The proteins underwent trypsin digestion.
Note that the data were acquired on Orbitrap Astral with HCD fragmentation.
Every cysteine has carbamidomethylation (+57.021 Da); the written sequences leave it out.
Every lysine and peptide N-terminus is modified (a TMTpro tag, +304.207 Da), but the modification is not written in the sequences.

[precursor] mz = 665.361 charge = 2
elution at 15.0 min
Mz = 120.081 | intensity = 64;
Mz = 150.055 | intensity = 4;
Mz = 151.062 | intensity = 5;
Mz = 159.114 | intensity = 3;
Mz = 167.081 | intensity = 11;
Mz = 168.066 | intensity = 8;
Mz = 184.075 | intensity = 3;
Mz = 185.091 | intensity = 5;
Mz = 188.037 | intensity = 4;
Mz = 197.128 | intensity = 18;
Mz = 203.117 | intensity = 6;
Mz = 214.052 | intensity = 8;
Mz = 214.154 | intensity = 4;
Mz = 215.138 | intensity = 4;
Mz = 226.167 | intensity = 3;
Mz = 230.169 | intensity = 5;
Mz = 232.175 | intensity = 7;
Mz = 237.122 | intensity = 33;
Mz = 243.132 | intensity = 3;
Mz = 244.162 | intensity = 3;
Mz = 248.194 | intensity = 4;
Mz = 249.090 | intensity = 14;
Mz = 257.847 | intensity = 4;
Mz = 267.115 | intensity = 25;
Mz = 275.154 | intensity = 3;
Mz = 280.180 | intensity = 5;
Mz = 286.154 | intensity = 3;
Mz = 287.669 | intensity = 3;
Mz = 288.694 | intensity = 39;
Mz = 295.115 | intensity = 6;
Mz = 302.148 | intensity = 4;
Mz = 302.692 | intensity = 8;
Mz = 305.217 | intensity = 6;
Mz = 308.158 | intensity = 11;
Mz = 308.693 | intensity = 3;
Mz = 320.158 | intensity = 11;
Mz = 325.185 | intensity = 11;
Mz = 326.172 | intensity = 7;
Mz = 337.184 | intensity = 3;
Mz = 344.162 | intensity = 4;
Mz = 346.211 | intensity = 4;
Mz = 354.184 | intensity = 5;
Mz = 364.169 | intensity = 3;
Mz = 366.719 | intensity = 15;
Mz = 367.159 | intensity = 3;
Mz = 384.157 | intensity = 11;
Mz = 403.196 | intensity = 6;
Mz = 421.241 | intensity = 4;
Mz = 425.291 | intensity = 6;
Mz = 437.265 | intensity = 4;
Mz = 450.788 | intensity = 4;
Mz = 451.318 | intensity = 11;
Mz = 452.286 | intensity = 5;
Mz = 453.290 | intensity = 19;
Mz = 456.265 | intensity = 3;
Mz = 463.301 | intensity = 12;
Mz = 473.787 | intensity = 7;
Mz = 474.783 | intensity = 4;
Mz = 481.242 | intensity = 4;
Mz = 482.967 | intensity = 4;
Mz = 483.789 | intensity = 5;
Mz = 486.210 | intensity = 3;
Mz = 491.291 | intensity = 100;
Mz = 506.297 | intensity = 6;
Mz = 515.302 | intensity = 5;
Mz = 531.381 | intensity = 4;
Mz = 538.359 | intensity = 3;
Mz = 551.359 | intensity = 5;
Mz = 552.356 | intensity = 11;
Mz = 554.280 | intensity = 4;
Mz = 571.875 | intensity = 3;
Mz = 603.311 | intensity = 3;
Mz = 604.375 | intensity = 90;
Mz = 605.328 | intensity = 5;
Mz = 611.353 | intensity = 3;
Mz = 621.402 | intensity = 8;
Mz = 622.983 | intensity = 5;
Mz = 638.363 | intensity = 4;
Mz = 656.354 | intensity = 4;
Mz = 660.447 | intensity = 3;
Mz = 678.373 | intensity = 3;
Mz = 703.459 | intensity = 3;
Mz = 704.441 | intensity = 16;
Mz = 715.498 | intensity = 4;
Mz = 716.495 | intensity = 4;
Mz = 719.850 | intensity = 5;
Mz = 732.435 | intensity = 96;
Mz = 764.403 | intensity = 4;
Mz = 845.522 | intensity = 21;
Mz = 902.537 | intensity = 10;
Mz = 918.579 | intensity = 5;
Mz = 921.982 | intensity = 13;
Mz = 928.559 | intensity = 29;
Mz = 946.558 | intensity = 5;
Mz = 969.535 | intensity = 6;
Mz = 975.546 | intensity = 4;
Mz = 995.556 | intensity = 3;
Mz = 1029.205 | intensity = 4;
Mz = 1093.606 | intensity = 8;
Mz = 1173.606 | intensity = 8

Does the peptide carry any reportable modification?
Yes, modified as follows: oxidation on M6.

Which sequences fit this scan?
WLQLTM[Oxidation]FA
Estimated confidence: almost certain, 99%

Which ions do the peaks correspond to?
[(237.122, "y2"), (384.157, "y3"), (491.291, "b1"), (604.375, "b2"), (732.435, "b3"), (845.522, "b4"), (946.558, "b5"), (1093.606, "b6"), (320.158, "y3-CH4SO"), (928.559, "b5-H2O"), (463.301, "a1"), (704.441, "a3"), (656.354, "p-H2O 2+"), (197.128, "internal LT-H2O"), (215.138, "internal LT"), (249.090, "internal TM[Oxidation]"), (120.081, "imm(F)")]

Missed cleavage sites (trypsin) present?
No missed sites.

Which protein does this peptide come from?
Calpain-1 catalytic subunit (CAPN1, P07384), residues 707 to 714.